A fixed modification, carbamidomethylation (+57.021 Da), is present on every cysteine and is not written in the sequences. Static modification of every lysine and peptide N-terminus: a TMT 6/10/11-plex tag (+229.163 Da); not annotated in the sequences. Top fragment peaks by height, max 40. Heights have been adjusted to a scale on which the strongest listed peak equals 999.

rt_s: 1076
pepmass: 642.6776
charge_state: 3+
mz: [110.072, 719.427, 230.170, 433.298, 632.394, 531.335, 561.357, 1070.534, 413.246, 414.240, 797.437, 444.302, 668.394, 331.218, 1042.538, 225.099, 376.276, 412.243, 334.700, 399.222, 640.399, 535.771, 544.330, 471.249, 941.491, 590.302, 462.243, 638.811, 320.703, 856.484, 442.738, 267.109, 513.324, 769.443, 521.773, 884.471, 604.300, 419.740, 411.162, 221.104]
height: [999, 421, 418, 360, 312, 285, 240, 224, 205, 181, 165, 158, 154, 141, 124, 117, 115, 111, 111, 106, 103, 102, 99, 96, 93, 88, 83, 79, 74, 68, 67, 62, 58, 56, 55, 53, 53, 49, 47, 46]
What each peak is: 376.276 is y1 | 433.298 is y2 | 561.357 is y3 | 632.394 is y4 | 719.427 is y5 | 856.484 is y6 | 521.773 is y8(2+) | 331.218 is b1 | 444.302 is b2 | 531.335 is b3 | 668.394 is b4 | 334.700 is b4(2+) | 797.437 is b5 | 399.222 is b5(2+) | 884.471 is b6 | 442.738 is b6(2+) | 941.491 is b7 | 471.249 is b7(2+) | 1070.534 is b8 | 535.771 is b8(2+) | 604.300 is b9(2+) | 544.330 is y3-17 | 419.740 is y6-18(2+) | 513.324 is b3-18 | 462.243 is b7-18(2+) | 638.811 is b10-18(2+) | 640.399 is a4 | 769.443 is a5 | 1042.538 is a8 | 225.099 is int. SH | 267.109 is int. HE | 411.162 is int. HESG | 110.072 is H immonium | 230.170 is intact tag
Sequence: TISHESGEHSAQGK
Estimated probability: 99%
Other contenders: none
Modifications: only the fixed ones; Monoisotopic mass: 1925.0008 Da; Precursor error: +5.3 ppm; Share of listed intensity explained: 89%; Bonds covered: 13 of 13; Stretches of unproven order: none

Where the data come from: The sample comes from Mus musculus. The sample: material: skeletal muscle. The proteins had been digested by trypsin. The mass spectrometer was Q Exactive HF.